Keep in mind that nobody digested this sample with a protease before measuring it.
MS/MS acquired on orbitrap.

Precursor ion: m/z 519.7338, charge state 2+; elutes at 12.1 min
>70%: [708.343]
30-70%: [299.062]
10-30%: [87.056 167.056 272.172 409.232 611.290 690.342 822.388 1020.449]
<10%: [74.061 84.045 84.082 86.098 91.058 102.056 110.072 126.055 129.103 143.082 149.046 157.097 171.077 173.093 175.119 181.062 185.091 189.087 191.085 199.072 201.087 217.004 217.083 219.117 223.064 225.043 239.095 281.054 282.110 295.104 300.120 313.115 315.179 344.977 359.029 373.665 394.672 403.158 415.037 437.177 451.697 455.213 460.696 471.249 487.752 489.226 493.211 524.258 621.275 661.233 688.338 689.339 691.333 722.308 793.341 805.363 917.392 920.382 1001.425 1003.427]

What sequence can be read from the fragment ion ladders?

The precursor's neutral mass is 1037.453 Da, given m/z 519.7338 and charge 2+.

We read the y series from the C-terminus, starting from water plus a proton (19.018):
y1 175.119: +156.101 = R
y2 272.172: +97.053 = P
y3 409.232: +137.060 = H
y4 524.258: +115.026 = D
y5 611.290: +87.032 = S
y6 708.343: +97.053 = P
y7 822.388: +114.045 = N
The whole peptide (MH+) lies 216.07 above the last y ion, matching possibly D + T, or E + S

These singly charged ions give only part of the sequence: <216.07>NPSDHPR.

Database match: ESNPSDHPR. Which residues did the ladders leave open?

- ES: calculated 216.075, observed 216.07
The peptide's calculated mass is 1037.453 Da.

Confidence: 0.99
Peak assignments: 175.119 is y1+ +R, 272.172 is y2+ +P, 409.232 is y3+ +H, 524.258 is y4+ +D, 611.290 is y5+ +S, 708.343 is y6+ +P, 822.388 is y7+ +N, 455.213 is y8++ +S, 217.083 is b2+ +ES, 805.363 is y7-NH3+, 199.072 is b2-H2O+, 313.115 is b3-H2O+, 102.056 is a1+, 189.087 is a2+, 157.097 is int PS-CO, 185.091 is int PS, 282.110 is int PSD-H2O, 300.120 is int PSD, 437.177 is int PSDH, 84.045 is imm. E-H2O, 87.056 is imm. N, 110.072 is imm. H